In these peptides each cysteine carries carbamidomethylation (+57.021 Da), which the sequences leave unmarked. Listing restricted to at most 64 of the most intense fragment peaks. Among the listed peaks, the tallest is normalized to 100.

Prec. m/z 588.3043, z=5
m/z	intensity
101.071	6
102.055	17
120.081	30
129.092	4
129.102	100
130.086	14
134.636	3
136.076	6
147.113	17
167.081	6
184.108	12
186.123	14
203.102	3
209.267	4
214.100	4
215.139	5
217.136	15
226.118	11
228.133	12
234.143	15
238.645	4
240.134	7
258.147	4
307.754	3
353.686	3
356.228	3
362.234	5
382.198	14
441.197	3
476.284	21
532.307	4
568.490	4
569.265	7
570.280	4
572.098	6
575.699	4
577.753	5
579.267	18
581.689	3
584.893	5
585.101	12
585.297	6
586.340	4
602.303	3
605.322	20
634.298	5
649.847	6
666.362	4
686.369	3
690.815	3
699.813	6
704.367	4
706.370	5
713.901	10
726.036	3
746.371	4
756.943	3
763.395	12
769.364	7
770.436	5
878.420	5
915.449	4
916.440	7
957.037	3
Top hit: unassigned

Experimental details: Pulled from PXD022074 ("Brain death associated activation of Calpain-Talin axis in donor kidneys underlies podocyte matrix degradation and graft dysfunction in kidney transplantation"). The specimen is from Homo sapiens. Sample conditions: run type: fraction series; material: kidney cortex biopsy, pooled; fraction: gel slice 14. Enzyme: trypsin. Run on Q Exactive HF.